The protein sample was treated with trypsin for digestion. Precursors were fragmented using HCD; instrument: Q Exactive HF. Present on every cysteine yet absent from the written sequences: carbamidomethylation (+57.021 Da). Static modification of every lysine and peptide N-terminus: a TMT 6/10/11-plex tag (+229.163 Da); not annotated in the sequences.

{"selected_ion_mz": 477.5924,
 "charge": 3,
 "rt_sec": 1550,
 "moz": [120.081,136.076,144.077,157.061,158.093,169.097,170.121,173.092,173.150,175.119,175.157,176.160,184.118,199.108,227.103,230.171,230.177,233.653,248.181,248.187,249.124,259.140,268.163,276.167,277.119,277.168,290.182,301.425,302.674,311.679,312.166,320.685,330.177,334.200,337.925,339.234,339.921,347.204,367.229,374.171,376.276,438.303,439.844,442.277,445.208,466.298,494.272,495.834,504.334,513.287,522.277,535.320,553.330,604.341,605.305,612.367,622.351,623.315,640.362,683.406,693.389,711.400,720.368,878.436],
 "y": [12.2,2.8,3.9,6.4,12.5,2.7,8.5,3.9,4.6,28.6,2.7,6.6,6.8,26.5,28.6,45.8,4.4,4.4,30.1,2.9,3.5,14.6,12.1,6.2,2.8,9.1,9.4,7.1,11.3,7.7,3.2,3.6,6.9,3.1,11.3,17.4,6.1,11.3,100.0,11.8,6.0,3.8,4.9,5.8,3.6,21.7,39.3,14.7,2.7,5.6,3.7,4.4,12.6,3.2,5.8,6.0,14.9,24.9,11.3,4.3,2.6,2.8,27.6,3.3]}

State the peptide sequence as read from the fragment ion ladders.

The precursor is at m/z 477.5924, its charge is 3+, and its neutral mass is 1429.755 Da.

Starting from water plus a proton (19.018), the y series reads from the C-terminus:
y1 175.119: +156.101 = R
y2 276.167: +101.048 = T
y3 347.204: +71.037 = A
y4 494.272: +147.068 = F
y5 623.315: +129.043 = E
y6 720.368: +97.053 = P
y8 878.436: +158.068 = possibly A + S, or G + T (order not shown)
From the last y ion to the whole peptide (MH+): 552.33 = residues not identified by this step

Reading from the N-terminal end, the b series starts at a proton (1.007):
b1 367.229: +366.222 = H with the terminal +229.16
b2 466.298: +99.069 = V
b3 553.330: +87.032 = S
b4 640.362: +87.032 = S
b5 711.400: +71.038 = A

It matches HVSSAPEFATR, which is 1429.752 Da by calculation.

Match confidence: 0.99
Annotation: [(120.081, "immonium F"), (158.093, "y1-NH3"), (169.097, "internal AP"), (173.092, "internal AT"), (175.119, "y1"), (184.118, "b1^2+"), (199.108, "internal PE-CO"), (227.103, "internal PE"), (230.171, "whole tag"), (233.653, "b2^2+"), (249.124, "internal EF-CO"), (259.140, "y2-NH3"), (268.163, "b3-H2O^2+"), (276.167, "y2"), (277.119, "internal EF"), (277.168, "b3^2+"), (311.679, "b4-H2O^2+"), (320.685, "b4^2+"), (330.177, "y3-NH3"), (339.234, "a1"), (347.204, "y3"), (367.229, "b1"), (374.171, "internal PEF"), (438.303, "a2"), (445.208, "internal APEF"), (466.298, "b2"), (494.272, "y4"), (535.320, "b3-H2O"), (553.330, "b3"), (605.305, "y5-H2O"), (612.367, "a4"), (622.351, "b4-H2O"), (623.315, "y5"), (640.362, "b4"), (683.406, "a5"), (693.389, "b5-H2O"), (711.400, "b5"), (720.368, "y6"), (878.436, "y8")]